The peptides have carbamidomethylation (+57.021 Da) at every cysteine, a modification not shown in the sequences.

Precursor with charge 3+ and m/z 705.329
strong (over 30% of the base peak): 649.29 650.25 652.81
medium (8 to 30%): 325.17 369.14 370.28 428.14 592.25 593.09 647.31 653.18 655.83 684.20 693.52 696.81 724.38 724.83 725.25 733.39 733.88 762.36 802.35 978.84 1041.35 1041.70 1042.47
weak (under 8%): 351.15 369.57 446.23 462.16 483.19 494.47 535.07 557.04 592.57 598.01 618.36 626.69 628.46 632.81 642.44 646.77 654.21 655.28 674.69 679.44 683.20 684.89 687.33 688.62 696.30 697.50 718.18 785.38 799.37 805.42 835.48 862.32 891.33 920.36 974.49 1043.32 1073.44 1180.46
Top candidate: GTPARPVATNDDGGGVGGSDGTR
Probability correct: 99%
Also possible: none close
Modified residues: none
Calculated mass: 2112.9784 Da
Source protein: Uncharacterized protein (AB1Y20_013489, A0AB34IFK8)
Position in protein: 695-717
Measured neutral mass: 2112.965 Da
Residues the ladder does not order: G1-T2, P3-V7, A8-G13, G18-R23
Peak annotations: 325.17: y7++, 592.25: y6+, 649.29: y7+, 650.25: y7+ isotope, 652.81: y21+++, 655.28: b14++, 679.44: b7+, 684.20: b15++, 724.38: b16-H2O++, 733.39: b16++ or b8-NH3+, 762.36: b17++, 805.42: y9+, 862.32: y10+, 978.84: y21++

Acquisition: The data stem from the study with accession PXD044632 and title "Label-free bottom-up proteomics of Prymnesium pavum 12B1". Sampled organism(s): Prymnesium parvum. Experimental condition: strain: 12B1; material: lyophilized cell pellet; extract: tryptic peptides (urea/SDS lysate). Peptides were produced with trypsin as the protease. Instrument = Orbitrap Fusion; fragmentation = CID. The fragment scans are low resolution (about ±0.5 m/z).